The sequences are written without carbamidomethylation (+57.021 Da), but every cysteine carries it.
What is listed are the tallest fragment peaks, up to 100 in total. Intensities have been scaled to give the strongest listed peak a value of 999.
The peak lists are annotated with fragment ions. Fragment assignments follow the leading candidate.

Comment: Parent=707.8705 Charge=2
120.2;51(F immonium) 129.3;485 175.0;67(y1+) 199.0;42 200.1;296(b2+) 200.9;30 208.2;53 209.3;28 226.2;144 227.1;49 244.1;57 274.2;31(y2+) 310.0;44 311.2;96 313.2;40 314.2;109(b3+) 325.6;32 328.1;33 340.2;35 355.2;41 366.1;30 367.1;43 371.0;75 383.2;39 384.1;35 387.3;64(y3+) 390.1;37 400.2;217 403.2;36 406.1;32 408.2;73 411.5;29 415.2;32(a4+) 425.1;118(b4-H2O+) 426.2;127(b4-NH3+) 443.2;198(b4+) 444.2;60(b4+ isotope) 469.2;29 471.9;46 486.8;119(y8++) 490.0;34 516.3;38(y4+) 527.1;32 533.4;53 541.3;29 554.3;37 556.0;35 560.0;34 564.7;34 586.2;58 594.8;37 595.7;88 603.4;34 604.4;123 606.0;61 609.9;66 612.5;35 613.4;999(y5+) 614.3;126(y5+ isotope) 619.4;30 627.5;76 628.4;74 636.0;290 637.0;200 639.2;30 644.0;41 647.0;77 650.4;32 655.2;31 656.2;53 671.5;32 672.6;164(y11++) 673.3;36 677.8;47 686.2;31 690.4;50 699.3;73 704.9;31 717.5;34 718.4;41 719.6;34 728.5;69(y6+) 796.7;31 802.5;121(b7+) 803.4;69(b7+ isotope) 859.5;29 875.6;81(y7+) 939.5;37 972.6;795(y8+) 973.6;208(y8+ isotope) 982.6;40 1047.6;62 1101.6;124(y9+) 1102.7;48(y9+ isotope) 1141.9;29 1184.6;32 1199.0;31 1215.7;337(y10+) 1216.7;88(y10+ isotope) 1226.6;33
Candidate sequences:
1. AKNEPFDPELVR - 0.99
Modified residues: none
Molecular formula: C63H99N17O20
Mass error: +0.9 ppm
Explained intensity: 51%
Backbone bonds with an ion: 11 of 11
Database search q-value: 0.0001
Organism: Methylorubrum extorquens
Neutral mass: 1413.726 Da

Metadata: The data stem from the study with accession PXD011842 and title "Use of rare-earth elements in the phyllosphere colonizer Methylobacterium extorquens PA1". Organism: Methylorubrum extorquens PA1. Sample details: strain: PA1; material: bacterial cells. Proteins were subjected to digestion with trypsin. Spectra were acquired by HCD fragmentation; the instrument was Orbitrap Fusion. Fragment tolerance: 0.5 m/z.